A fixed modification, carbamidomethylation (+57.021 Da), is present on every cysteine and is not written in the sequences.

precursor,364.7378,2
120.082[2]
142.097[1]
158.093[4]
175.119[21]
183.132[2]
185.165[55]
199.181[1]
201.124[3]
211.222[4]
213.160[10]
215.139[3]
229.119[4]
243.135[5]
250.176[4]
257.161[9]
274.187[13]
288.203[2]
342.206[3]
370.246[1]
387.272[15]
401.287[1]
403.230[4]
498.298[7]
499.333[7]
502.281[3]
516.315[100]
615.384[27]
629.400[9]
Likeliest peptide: LVGLQAK [65%]
Precursor neutral mass: 727.461 Da
Matched peaks: 516.315 = y5, 185.165 = a2, 615.384 = y6, 213.160 = b2, 201.124 = y2-17

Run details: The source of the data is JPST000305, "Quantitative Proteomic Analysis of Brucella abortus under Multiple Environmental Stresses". Sample organism: Brucella abortus. Conditions of this sample: strain: 104-M; material: cells. Digestion protease: trypsin. Acquired on Q Exactive.